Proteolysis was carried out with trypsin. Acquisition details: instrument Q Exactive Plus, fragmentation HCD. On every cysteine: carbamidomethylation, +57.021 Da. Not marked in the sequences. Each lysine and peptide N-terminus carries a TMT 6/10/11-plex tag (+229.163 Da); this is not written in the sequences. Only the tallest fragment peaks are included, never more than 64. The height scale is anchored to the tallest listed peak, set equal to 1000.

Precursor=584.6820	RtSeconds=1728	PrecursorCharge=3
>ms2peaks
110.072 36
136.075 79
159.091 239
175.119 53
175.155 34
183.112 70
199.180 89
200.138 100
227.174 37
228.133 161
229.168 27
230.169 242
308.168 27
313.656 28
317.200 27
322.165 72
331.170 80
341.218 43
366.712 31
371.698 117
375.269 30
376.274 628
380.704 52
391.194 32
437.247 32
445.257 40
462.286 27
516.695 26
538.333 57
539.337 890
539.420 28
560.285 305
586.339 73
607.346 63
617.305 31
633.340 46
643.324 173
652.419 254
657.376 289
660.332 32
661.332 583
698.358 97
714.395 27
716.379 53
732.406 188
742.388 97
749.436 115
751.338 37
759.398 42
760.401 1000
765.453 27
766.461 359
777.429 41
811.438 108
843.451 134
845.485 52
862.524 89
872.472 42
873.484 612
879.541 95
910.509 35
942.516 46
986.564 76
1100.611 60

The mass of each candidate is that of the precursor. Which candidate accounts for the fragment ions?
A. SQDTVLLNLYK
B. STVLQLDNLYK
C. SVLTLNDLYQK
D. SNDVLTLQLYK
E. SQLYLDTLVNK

Answer: A, SQDTVLLNLYK.

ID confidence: secure, 99%
Assigned peaks: 376.274 y1 | 539.337 y2 | 652.419 y3 | 766.461 y4 | 879.541 y5 | 317.200 b1 | 445.257 b2 | 560.285 b3 | 661.332 b4 | 760.401 b5 | 873.484 b6 | 986.564 b7 | 1100.611 b8 | 749.436 y4-NH3 | 862.524 y5-NH3 | 643.324 b4-H2O | 742.388 b5-H2O | 633.340 a4 | 732.406 a5 | 845.485 a6 | 199.180 internal LL-CO | 200.138 internal LN-CO | 227.174 internal LL | 228.133 internal LN | 341.218 internal LLN | 136.075 imm Y | 230.169 intact tag
Probably mixed in: DIGAAWVILGHSER/3 at m/z 584.99, with 175.119 y1 | 391.194 y3 | 586.339 b4 | 657.376 b5 | 698.358 y6 | 811.438 y7 | 843.451 b6 | 910.509 y8 | 942.516 b7